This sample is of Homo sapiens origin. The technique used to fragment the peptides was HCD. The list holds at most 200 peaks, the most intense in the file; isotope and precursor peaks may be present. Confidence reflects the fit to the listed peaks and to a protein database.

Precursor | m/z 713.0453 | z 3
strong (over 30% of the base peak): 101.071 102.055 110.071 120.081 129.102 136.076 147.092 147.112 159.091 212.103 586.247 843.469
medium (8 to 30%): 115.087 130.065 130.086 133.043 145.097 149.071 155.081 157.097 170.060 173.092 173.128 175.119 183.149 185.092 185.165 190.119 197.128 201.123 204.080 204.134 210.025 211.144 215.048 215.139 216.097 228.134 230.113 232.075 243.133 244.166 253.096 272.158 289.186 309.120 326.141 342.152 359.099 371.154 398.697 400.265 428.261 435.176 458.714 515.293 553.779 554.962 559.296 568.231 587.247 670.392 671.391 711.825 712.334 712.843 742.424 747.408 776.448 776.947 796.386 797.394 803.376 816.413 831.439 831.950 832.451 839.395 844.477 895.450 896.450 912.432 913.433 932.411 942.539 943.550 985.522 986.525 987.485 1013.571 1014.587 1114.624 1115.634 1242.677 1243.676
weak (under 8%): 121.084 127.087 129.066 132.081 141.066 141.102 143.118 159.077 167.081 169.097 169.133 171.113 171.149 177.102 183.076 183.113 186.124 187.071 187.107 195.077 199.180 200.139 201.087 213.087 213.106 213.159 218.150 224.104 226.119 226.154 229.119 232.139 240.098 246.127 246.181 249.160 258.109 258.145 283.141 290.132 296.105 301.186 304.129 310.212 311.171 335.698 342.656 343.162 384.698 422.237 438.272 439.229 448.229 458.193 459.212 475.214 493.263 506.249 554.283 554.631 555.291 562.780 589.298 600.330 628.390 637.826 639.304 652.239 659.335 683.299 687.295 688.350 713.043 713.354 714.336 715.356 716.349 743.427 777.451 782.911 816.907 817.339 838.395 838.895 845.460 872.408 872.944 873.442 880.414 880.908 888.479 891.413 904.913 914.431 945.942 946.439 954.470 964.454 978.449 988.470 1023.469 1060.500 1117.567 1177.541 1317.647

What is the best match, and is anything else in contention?
#1 PSGESQPLVQTAVTNIDRPK | firm

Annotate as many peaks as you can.
m/z 101.071: imm. Q
m/z 102.055: imm. E
m/z 129.102: y1-H2O
m/z 130.086: y1-NH3
m/z 147.112: y1
m/z 157.097: a2
m/z 167.081: b2-H2O
m/z 185.092: b2
m/z 224.104: b3-H2O
m/z 226.154: y2-H2O
m/z 244.166: y2
m/z 272.158: internal-TAV
m/z 310.212: internal-PLV
m/z 343.162: a4
m/z 371.154: b4
m/z 400.265: y3
m/z 422.237: y7++
m/z 438.272: internal-QPLV
m/z 458.193: b5
m/z 515.293: y4
m/z 568.231: b6-H2O
m/z 586.247: b6
m/z 587.247: b6 13C
m/z 683.299: b7
m/z 713.043: precursor+++
m/z 742.424: y6
m/z 743.427: y6 13C
m/z 776.448: y14++
m/z 776.947: y14++ 13C
m/z 777.451: y14++ 13C2
m/z 796.386: b8
m/z 797.394: b8 13C
m/z 843.469: y7
m/z 844.477: y7 13C
m/z 895.450: b9
m/z 896.450: b9 13C
m/z 942.539: y8
m/z 943.550: y8 13C
m/z 1013.571: y9
m/z 1114.624: y10
m/z 1115.634: y10 13C
m/z 1242.677: y11
m/z 1243.676: y11 13C